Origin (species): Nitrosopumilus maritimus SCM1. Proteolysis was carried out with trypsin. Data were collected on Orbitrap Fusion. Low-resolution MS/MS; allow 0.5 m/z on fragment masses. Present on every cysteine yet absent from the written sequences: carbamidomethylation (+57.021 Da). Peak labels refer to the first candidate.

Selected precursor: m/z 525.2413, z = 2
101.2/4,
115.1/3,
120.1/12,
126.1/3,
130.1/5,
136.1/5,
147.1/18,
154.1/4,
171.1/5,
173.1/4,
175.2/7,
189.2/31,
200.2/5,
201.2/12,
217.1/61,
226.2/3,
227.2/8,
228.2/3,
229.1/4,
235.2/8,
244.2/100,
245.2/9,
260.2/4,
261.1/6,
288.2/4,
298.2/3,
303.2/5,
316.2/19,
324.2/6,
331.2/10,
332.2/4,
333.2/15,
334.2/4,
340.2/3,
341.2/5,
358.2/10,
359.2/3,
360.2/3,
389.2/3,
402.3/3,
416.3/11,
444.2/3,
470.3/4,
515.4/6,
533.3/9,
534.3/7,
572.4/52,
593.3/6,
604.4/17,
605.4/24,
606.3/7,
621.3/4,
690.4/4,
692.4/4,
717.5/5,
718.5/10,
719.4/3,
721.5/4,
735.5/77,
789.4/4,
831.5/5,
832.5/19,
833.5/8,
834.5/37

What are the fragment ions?
147.1: y1
244.2: y2
358.2: y3
717.5: y6
333.2: b3
593.3: b5
692.4: b6
130.1: y1-NH3
226.2: y2-H2O
227.2: y2-NH3
340.2: y3-H2O
341.2: y3-NH3
316.2: b3-NH3
789.4: b7-NH3
359.2: y3 iso1

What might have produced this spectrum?
FGQMEVNPQ 0.99

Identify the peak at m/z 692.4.
Assignment for m/z 692.4: b6, i.e. the first 6 residues (FGQMEV), charge 1+.

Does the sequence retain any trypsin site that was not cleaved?
There are none.

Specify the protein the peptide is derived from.
Nucleic acid binding OB-fold tRNA/helicase-type (Nmar_0505, A9A1Y8), residues 96 to 104.

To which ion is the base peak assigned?
The peak at m/z 244.2 is assigned to y2, which represents the last 2 residues (PQ), charge 1+.